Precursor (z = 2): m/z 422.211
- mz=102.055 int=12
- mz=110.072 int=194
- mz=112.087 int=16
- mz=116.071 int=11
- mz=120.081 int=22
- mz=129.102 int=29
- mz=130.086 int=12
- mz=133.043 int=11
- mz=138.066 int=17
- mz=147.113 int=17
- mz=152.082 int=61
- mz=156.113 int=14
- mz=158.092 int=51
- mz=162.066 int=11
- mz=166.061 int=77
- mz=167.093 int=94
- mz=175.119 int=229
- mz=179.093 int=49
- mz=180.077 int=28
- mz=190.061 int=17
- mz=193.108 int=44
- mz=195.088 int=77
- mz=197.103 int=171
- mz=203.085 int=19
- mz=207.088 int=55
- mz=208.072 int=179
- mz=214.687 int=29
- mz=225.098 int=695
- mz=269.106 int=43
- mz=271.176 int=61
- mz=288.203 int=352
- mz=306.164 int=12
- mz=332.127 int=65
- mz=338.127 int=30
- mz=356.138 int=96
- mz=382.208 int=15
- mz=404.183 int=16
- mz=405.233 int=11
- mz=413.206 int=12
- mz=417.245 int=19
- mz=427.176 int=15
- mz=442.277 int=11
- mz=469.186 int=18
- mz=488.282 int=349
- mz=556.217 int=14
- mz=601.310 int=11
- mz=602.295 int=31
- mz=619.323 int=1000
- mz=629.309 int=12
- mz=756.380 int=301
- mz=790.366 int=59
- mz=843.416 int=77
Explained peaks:
y1	175.119
y2	288.203
y3	417.245
y4	488.282
y5	619.323
y6	756.380
b2	225.098
b3	356.138
b4	427.176
b5	556.217
y1-NH3	158.092
y2-NH3	271.176
y5-H2O	601.310
y5-NH3	602.295
b2-H2O	207.088
b3-H2O	338.127
a2	197.103
prec-H2O++	413.206
prec	843.416
internal MA	203.085
internal HM	269.106
internal MAE	332.127
internal HMAE	469.186
immonium E	102.055
immonium H	110.072
immonium R-NH3	112.087
Call: SHMAEIR (confident)
Mods: none; Formula: C34H58N12O11S; Calculated monoisotopic mass: 842.4069 Da; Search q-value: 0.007; Protein: Mimecan (ogn.L, Q7ZYH2); Position in protein: 256-262; Protein's organism: Xenopus laevis; Stretches of unproven order: none

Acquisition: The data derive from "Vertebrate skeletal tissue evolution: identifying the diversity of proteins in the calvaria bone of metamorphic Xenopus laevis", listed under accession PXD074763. Sample source (organism): Xenopus laevis. Experimental condition: material: calvaria bone (frontoparietal); time: stage NF60 (metamorphic tadpole). Digested with trypsin. The peptides were measured on Q Exactive HF-X. Note that fragments of known charge are reported as if singly charged.